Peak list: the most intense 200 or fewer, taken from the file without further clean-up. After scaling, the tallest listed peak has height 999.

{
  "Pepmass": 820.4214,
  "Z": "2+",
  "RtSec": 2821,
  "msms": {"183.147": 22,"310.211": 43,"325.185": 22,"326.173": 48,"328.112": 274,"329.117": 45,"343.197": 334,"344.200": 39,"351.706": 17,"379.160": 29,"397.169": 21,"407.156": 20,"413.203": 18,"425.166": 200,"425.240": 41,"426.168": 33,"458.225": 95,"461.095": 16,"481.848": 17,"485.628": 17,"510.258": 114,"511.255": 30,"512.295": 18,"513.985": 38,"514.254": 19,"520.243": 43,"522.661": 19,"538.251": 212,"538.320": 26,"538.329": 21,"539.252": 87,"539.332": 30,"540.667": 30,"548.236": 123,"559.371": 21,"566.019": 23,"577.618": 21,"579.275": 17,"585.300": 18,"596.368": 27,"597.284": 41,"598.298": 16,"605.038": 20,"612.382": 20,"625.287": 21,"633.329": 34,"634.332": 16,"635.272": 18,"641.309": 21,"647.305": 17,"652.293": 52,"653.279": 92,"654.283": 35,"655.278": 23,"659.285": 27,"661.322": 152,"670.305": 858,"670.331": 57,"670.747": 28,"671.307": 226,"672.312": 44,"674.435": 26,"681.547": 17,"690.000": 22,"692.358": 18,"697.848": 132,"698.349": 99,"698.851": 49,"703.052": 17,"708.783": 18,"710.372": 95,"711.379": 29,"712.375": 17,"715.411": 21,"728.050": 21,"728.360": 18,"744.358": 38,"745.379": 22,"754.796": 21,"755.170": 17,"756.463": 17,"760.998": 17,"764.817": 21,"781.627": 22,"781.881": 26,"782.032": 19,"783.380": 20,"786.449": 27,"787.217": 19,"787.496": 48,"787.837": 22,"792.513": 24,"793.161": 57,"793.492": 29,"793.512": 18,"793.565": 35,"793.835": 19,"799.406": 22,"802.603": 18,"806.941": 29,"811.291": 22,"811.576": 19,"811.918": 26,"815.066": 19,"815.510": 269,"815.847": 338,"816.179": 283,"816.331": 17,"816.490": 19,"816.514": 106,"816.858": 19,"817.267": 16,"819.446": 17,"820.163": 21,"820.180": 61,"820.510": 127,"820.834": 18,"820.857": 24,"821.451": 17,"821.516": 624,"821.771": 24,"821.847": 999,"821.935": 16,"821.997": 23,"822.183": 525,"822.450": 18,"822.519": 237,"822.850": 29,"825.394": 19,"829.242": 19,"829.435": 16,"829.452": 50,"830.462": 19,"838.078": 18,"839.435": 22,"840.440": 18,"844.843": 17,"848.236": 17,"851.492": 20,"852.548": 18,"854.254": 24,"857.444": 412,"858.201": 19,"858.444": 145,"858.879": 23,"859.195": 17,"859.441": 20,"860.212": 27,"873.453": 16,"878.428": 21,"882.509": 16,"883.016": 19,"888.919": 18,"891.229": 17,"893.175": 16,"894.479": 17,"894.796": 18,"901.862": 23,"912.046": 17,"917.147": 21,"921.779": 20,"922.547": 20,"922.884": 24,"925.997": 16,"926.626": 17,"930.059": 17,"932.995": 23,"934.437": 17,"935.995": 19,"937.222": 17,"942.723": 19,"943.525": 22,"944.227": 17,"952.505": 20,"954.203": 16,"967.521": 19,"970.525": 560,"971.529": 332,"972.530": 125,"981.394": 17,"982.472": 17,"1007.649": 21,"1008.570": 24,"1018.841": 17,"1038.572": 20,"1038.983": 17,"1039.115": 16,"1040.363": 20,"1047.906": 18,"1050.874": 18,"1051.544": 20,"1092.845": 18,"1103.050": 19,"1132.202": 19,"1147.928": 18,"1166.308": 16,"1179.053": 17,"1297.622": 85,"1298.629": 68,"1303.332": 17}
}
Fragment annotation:
a2 183.15
b3 310.21
y3-18 325.19
y3-17 326.17
PDD internal 328.11
PDD internal 13C 329.12
y3 343.20
y3 13C 344.20
PDDP internal 425.17
PVID internal 425.24
PDDP internal 13C 426.17
y4 458.23
PDDPI internal 538.25
b5 538.32
PDDPI internal 13C 539.25
PVIDGD internal 597.28
y6-18 652.29
y6-17 653.28
y6-17 13C 654.28
y6 670.31
y6 13C 671.31
y6 13C2 672.31
b7-18 692.36
b7 710.37
b7 13C 711.38
y7 783.38
b8-18 839.44
b8-18 13C 840.44
b8 857.44
b8 13C 858.44
b8 13C2 859.44
b9-18 952.51
b9 970.53
b9 13C 971.53
b9 13C2 972.53
b12 1297.62
b12 13C 1298.63
Possible identities:
1) IPVIDGDFIPDDPIN | 0.90
Chemical formula: C75H114N16O25; Calculated mass: 1638.8141 Da; Precursor mass error: +8.6 ppm; Share of listed intensity explained: 40%; Backbone bonds with an ion: 7 of 14; Organism: Mus musculus; Measured neutral mass: 1638.828 Da; Order not shown by the fragments: I1-V3, I4-D5, G6-D7, P10-D11, P13-N15

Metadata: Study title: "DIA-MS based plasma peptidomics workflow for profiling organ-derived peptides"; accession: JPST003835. The origin of the sample is Mus musculus. Recorded for this sample: material: pancreas; extract: endogenous peptide extract. No digest: the peptides were measured without adding a protease. Analysis was carried out on timsTOF HT.